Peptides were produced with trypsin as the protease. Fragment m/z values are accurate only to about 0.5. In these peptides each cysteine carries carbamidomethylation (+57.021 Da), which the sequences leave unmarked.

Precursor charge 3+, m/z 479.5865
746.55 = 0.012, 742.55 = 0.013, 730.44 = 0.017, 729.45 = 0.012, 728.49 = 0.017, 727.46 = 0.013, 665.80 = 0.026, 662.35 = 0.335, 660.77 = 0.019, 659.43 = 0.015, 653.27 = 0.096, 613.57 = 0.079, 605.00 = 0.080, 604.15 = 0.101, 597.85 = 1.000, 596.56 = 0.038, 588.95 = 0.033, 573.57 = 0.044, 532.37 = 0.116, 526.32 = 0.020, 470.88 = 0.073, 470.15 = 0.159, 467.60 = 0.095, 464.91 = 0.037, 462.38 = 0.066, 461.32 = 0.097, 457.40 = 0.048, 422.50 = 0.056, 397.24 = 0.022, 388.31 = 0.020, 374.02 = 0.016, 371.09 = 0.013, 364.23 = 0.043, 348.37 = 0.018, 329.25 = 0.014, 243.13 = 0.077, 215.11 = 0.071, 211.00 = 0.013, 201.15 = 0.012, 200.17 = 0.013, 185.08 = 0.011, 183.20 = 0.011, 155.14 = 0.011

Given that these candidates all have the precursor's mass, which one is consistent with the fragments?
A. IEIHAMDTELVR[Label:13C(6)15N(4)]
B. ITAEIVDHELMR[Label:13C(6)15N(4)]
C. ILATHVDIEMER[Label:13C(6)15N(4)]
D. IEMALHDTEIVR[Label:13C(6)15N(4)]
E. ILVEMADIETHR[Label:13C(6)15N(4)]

Choice D, IEMALHDTEIVR[Label:13C(6)15N(4)].

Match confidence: 99%
Peak assignments:
y10^2	597.85
y11^2	662.35
y9^2	532.37
y11-H2O^2	653.27
b2	243.13
a2	215.11
y10-H2O^2	588.95
y3	397.24